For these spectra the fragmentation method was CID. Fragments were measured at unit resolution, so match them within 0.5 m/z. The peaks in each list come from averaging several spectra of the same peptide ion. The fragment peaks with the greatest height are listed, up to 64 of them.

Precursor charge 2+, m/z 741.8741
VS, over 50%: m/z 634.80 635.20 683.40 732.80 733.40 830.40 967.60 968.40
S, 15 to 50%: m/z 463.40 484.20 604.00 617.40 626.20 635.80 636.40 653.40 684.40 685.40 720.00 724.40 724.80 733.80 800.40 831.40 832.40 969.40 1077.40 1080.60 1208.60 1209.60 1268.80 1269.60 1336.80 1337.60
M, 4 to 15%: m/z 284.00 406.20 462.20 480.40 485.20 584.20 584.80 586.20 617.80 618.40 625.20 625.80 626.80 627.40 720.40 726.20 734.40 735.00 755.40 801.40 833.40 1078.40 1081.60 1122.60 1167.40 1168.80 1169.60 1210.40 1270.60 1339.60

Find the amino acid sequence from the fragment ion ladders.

The precursor appears at m/z 741.8741 with charge 2+; its neutral mass is 1481.734 Da.

y series, read from the C-terminus, starting from water plus a proton (19.018):
y(n) 406.20: +387.18 = residues not identified by this step
y(n) 626.20: +220.00 = tentatively G + Y, order unknown
y(n) 683.40: +57.20 = G
y(n) 830.40: +147.00 = F
y(n) 967.60: +137.20 = H
y(n) 1080.60: +113.00 = L/I
y(n) 1167.40: +86.80 = S
y(n) 1268.80: +101.40 = T
Subtracting the last y ion from MH+: 213.94 = tentatively D + V, or L/I + T, order unknown

b series, N-terminal residue first, counted from a proton (1.007):
b(n) 653.40: +652.39 = residues not identified by this step
b(n) 800.40: +147.00 = F
b(n) 1077.40: +277.00 = tentatively N + Y, order unknown
b(n) 1208.60: +131.20 = M
b(n) 1336.80: +128.20 = K/Q
From the last b ion to the whole peptide (MH+ - H2O): 127.93 = K/Q

Putting the steps together: [213.94]TSLHFG[220.00]M(K/Q)(K/Q). This is not a full sequence. Leu and Ile weigh the same, so both are written L.

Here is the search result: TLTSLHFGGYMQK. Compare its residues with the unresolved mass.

The gap of 213.94 is TL, calculated 214.132.
The gap of 220.00 is GY, calculated 220.085.
Total: 1481.734 Da calculated, 1481.734 Da from the precursor.

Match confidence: confident
Matched peaks:
y8: 967.60
y7: 830.40
precursor-H2O²⁺: 732.80
y11²⁺: 634.80
y6: 683.40
y8 isotope: 968.40
y5: 626.20
y7 isotope: 831.40
b6: 653.40
y6 isotope: 684.40
b7: 800.40
y8²⁺: 484.20
y9: 1080.60
b10: 1077.40
b12: 1336.80
y11: 1268.80
b11: 1208.60
y9 isotope: 1081.60
y3: 406.20
b10 isotope: 1078.40
y10: 1167.40
b7 isotope: 801.40